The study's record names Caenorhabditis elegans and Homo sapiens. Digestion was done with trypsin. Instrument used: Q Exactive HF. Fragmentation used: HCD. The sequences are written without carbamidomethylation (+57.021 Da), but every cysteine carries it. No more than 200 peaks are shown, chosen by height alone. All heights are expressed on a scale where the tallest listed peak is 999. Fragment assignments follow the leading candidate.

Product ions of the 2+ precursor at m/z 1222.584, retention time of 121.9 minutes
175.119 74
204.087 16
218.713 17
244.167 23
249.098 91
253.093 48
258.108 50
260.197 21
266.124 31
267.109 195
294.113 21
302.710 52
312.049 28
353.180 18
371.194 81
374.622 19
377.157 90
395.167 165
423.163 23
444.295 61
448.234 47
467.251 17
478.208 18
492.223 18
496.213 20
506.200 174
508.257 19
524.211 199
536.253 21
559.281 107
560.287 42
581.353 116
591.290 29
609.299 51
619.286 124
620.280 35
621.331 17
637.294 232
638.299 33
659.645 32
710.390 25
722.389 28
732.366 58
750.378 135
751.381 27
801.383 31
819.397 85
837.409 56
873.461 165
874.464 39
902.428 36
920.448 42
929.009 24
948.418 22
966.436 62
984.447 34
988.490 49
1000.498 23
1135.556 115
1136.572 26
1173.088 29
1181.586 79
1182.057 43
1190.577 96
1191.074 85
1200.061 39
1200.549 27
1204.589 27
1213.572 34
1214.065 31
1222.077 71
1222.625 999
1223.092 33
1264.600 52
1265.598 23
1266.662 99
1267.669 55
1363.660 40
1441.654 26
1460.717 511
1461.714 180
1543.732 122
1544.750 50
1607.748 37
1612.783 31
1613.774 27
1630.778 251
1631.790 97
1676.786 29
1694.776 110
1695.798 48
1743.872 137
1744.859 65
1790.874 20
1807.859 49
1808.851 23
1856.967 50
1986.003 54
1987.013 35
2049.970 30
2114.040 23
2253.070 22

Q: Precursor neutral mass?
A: In daltons, 2443.153, from (m/z − 1.00728) × 2.

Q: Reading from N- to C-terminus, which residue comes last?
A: That is arginine (R).

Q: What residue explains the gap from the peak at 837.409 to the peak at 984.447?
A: The separation is 147.038, consistent with methionine (M) with oxidation at residue mass 147.035.

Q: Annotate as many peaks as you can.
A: 175.119 is y1, 249.098 is b2-18, 258.108 is internal QE, 266.124 is internal HQ, 267.109 is b2, 353.180 is internal QEL-18, 371.194 is internal QEL, 377.157 is b3-18, 395.167 is b3, 444.295 is y4, 496.213 is a4, 506.200 is b4-18, 524.211 is b4, 581.353 is y5, 609.299 is a5, 619.286 is b5-18, 637.294 is b5, 638.299 is b5 13C, 710.390 is y6, 732.366 is b6-18, 750.378 is b6, 751.381 is b6 13C, 819.397 is b7-18, 837.409 is b7, 873.461 is y7, 874.464 is y7 13C, 920.448 is b8-64, 966.436 is b8-18, 984.447 is b8, 988.490 is y8, 1135.556 is y9, 1190.577 is prec-64(2+), 1191.074 is prec-64(2+) 13C, 1213.572 is prec-18(2+), 1214.065 is prec-18(2+) 13C, 1264.600 is y10, 1265.598 is y10 13C, 1363.660 is y11, 1460.717 is y12, 1461.714 is y12 13C, 1607.748 is y13, 1630.778 is y14-64, 1631.790 is y14-64 13C, 1676.786 is y14-18, 1694.776 is y14, 1743.872 is y15-64, 1807.859 is y15, 1808.851 is y15 13C, 1986.003 is y17-64, 1987.013 is y17-64 13C, 2049.970 is y17

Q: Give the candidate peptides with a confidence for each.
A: {"EHQELLSM[Oxidation]PVEFDYEHGLVR": "confident"}

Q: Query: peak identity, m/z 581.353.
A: m/z 581.353 is labelled y5, which refers to the last 5 residues (HGLVR), charge 1+.

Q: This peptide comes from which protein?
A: Vitellogenin-6 (vit-6, P18948, Caenorhabditis elegans), residues 114 to 133.

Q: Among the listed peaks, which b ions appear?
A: b2, b3, b4, b5, b6, b7 and b8.

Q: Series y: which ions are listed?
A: y1, y4, y5, y6, y7, y8, y9, y10, y11, y12, y13, y14, y15 and y17.